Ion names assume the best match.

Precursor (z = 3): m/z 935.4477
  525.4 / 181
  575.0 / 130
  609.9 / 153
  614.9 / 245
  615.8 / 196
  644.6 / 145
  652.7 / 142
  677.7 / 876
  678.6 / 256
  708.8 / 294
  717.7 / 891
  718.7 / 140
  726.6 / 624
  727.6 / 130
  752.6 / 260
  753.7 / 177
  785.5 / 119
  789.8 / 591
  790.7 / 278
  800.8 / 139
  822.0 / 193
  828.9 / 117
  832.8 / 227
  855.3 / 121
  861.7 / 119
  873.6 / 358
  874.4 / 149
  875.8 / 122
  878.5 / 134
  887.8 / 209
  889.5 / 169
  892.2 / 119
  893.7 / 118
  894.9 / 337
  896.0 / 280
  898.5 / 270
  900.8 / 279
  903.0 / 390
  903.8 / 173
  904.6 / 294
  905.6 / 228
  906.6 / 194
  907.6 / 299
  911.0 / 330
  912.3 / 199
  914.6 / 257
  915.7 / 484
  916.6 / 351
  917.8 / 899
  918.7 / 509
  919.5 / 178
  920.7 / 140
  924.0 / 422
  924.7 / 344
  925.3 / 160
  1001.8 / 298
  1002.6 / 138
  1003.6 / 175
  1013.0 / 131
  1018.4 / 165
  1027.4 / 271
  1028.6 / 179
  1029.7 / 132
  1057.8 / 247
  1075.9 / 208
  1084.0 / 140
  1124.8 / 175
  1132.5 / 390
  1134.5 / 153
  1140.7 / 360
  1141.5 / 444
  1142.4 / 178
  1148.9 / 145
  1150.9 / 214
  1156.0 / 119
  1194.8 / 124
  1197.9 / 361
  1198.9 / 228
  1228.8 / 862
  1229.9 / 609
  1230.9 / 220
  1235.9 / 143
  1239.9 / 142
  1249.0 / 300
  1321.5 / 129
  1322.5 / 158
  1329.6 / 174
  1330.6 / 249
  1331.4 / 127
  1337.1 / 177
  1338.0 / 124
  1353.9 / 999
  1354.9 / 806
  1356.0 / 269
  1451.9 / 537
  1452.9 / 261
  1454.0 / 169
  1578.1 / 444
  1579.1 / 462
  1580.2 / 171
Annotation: y4 = 525.4, y6 = 752.6, y7 = 915.7, y11 = 1353.9, y11++ = 677.7, y13++ = 785.5, b9 = 873.6, b10 = 1001.8, b11 = 1148.9, b11++ = 575.0, b12 = 1235.9, b14 = 1451.9, b14++ = 726.6, b19++ = 1027.4, b21++ = 1140.7, b22++ = 1197.9, b14-H2O++ = 717.7, y7 13C = 916.6, b10 13C = 1002.6, y11 13C = 1354.9, b14 13C = 1452.9
Match: RNGNSSASVQFSSEPNNLYNLNTYK - 99%
Calculated mass: 2803.3161 Da; Precursor mass error: +1.8 ppm; Matched intensity: 31%; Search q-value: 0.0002; Organism: Selaginella moellendorffii; Order taken from the database: R1-V9, S13-E14, P15-L18, N20-L21, T23-K25

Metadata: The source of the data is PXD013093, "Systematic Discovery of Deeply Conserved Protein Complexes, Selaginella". The sample under study is from Selaginella moellendorffii. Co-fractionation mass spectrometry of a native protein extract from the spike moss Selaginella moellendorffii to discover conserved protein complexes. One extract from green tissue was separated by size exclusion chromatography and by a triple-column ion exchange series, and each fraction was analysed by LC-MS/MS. Enzyme used for proteolysis: trypsin. Measured on Orbitrap Fusion Lumos. Fragment tolerance: 0.5 m/z.